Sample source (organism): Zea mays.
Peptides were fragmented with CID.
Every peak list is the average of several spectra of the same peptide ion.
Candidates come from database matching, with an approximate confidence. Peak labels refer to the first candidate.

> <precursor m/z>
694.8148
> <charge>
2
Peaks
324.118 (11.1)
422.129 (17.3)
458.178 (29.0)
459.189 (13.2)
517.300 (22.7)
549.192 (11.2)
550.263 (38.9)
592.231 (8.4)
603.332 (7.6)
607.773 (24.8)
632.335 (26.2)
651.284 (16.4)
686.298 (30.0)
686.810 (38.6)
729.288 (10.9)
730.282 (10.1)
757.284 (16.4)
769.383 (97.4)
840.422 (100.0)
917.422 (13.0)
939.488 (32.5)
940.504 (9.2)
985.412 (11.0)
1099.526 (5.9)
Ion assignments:
m/z 517.30: y5
m/z 632.34: y6 +D
m/z 769.38: y7 +H
m/z 840.42: y8 +A
m/z 939.49: y9 +V
m/z 1099.53: y10 +C(cam)
m/z 550.26: y10^2+
m/z 651.28: y12^2+ +SD
m/z 549.19: b5
m/z 757.28: b7 +AH
m/z 985.41: b9 +DL
m/z 729.29: a7
m/z 686.30: prec-NH3^2+
m/z 686.81: prec-NH3^2+ 13C
m/z 730.28: a7 13C
m/z 940.50: y9 13C
Top hit: SSDC(cam)VAHDLASAR - very strong, 99%
Formula: C54H89N19O22S; Stretches of unproven order: S2-D3, A10-R13